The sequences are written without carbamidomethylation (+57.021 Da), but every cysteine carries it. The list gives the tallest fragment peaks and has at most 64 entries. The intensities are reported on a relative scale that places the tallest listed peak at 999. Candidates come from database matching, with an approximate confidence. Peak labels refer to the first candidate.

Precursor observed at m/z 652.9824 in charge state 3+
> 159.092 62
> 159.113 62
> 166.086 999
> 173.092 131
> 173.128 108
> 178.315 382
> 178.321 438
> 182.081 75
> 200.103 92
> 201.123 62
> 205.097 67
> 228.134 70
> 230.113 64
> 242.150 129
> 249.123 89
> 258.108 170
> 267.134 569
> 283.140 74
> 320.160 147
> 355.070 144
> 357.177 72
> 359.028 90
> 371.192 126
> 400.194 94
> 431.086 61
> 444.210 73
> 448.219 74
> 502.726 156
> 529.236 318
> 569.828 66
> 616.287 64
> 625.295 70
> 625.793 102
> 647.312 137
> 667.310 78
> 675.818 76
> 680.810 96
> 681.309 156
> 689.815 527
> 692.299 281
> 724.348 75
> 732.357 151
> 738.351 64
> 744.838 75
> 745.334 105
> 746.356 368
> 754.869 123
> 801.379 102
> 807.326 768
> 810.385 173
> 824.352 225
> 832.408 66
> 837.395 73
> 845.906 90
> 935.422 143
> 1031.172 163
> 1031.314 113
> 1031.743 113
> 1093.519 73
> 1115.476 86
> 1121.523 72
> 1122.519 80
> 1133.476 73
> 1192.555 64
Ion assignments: 166.086 y1 +F, 267.134 y2 +T, 400.194 b3 +RNE, 529.236 b4 +E, 692.299 b5 +Y, 807.326 b6 +N[Deamidated], 935.422 b7 +K, 1121.523 b9 +SV, 625.295 b10^2 +Q, 689.815 b11^2 +E, 746.356 b12^2 +I, 810.385 b13^2 +Q, 845.906 b14^2 +A, 249.123 y2-H2O, 320.160 y3-H2O, 448.219 y4-H2O, 502.726 b8-H2O^2, 616.287 b10-H2O^2, 680.810 b11-H2O^2, 801.379 b13-H2O^2, 837.395 b14-NH3^2, 1093.519 a9, 647.312 prec-NH3^3, 173.092 int(AT), 200.103 int(QA), 228.134 int(VQ), 230.113 int(QE-CO), 242.150 int(IQ), 258.108 int(QE), 357.177 int(VQE), 371.192 int(QEI), 444.210 int(SVQE), 625.793 b10^2 13C, 681.309 b11-H2O^2 13C, 1122.519 b9 13C
Suggested sequence: RNEEYN[Deamidated]KSVQEIQATF
Match confidence: 99%
Runners-up: none in contention
Molecular formula: C84H129N23O31
Monoisotopic mass: 1955.9225 Da
Precursor error: +1.5 ppm
Intensity explained: 67%
Backbone bonds with an ion: 12 of 15
Measured neutral mass: 1955.925 Da
Residues the ladder does not order: R1-E3, S8-V9

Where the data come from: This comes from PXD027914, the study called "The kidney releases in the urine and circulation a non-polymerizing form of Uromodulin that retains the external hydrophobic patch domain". This sample is of Homo sapiens origin. Recorded for this sample: method: Orbitrap Fusion Lumos, chymotrypsin digest, EThcD. Protease used: chymotrypsin. Precursor fragmentation: HCD.